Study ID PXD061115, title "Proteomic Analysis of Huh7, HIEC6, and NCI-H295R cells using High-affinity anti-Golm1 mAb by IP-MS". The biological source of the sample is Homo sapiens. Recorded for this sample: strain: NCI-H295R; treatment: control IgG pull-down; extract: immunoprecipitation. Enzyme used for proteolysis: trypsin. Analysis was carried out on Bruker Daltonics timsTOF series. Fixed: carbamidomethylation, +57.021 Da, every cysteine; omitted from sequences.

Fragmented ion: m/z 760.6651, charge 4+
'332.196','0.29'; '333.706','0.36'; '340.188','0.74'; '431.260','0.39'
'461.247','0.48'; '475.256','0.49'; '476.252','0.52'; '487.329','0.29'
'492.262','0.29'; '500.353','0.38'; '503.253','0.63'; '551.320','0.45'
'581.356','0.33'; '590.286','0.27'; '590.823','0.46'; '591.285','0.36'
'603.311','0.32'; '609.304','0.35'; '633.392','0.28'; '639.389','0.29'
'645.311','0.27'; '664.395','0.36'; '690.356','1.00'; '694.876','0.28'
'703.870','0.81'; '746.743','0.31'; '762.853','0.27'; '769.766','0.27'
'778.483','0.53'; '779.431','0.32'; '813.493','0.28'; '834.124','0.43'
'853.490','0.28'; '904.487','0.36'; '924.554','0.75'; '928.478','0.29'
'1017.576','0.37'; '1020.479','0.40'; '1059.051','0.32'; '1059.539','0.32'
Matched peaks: y3 332.20; y4 431.26; y5 591.29; y6 690.36; y8 904.49; b6 551.32; b7 664.40; b9 924.55; y10-NH3 1059.54; y12-NH3++ 609.30
Match: PVAPSVLLFPPSKEELTTGTATIVCVANK
Conf.: high
Modifications: only the fixed ones
Chemical formula: C137H227N33O42S
Mass error: -1.6 ppm
Matched intensity: 29%
Bond coverage: 8 of 28
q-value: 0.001
Neutral mass: 3038.631 Da
Order taken from the database: P1-V6, L8-F9, P10-A21, T22-I23, A27-K29